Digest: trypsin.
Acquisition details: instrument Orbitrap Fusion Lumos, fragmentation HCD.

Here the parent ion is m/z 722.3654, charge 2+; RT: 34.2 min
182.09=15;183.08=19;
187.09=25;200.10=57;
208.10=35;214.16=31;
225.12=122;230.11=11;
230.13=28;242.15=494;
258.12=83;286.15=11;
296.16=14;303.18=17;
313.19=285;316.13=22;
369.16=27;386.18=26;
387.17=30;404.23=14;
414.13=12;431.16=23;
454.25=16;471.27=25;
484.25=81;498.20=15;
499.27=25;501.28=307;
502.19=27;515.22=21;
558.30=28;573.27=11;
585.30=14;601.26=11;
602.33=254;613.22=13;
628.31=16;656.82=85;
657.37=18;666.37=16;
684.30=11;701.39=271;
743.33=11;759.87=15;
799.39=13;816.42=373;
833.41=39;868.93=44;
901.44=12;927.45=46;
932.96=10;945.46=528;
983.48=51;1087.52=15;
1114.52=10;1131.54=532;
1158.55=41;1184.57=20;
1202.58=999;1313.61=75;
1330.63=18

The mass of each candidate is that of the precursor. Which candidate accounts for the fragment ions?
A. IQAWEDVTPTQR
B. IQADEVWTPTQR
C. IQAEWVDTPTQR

A. Matching the b and y ions to the spectrum gives 15 for A, 9 for B and 11 for C.

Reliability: 99%
Matched peaks: 1202.58 y10, 1131.54 y9, 945.46 y8, 242.15 b2, 816.42 y7, 501.28 y4, 313.19 b3, 701.39 y6, 602.33 y5, 225.12 b2-NH3, 656.82 y11-H2O^2, 258.12 int(AW), 484.25 y4-NH3, 1313.61 y11-NH3, 200.10 int(QA), 927.45 y8-H2O, 214.16 a2, 387.17 int(AWE), 230.13 int(AW-CO), 502.19 int(AWED), 369.16 int(AWE-H2O), 386.18 int(QAW), 471.27 a4, 499.27 b4, 431.16 int(WED), 316.13 int(WE), 515.22 int(QAWE), 1184.57 y10-H2O, 1330.63 y11, 303.18 y2, 628.31 b5, 585.30 y5-NH3, 404.23 y3, 296.16 b3-NH3, 799.39 y7-NH3, 286.15 y2-NH3, 743.33 b6, 230.11 int(TQ), 1114.52 y9-NH3